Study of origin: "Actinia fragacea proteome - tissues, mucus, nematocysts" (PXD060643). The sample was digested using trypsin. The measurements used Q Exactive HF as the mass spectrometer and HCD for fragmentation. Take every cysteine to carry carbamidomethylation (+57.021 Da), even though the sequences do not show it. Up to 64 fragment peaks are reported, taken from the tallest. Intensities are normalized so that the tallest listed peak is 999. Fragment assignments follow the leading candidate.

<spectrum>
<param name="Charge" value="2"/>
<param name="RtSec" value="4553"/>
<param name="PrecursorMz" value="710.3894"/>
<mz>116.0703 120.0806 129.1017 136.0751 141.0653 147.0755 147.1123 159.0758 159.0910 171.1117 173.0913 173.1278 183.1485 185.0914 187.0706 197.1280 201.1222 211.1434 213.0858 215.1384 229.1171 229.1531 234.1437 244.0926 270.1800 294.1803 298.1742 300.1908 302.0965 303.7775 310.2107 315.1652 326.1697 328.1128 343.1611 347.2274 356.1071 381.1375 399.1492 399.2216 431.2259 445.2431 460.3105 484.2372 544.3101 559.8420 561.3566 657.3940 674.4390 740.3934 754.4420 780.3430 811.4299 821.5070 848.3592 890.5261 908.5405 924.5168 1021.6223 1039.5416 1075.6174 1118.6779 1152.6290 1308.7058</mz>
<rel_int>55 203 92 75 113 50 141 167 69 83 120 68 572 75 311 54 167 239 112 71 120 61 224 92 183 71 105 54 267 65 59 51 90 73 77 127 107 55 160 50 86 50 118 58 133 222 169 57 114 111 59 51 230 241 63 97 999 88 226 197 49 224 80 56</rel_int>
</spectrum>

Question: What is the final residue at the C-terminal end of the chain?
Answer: Lysine (K)

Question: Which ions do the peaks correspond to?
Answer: 120.0806 Imm-F; 129.1017 y1-H2O; 147.1123 y1; 159.0758 a2; 173.1278 IS-CO internal; 183.1485 PI-CO internal; 185.0914 DP-CO internal; 187.0706 b2; 197.1280 LT-H2O internal; 201.1222 IS internal; 211.1434 PI internal; 213.0858 DP internal; 215.1384 LT internal; 234.1437 y2; 298.1742 PIS internal; 302.0965 b3; 326.1697 DPI internal; 328.1128 DDP internal; 347.2274 y3; 381.1375 b4-H2O; 399.1492 b4; 445.2431 PISF internal; 460.3105 y4; 559.8420 y10^2; 561.3566 y5; 674.4390 y6; 821.5070 y7; 890.5261 y8-H2O; 908.5405 y8; 1021.6223 y9; 1118.6779 y10

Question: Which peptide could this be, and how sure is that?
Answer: ADDPISFLTLLSK
Confidence: high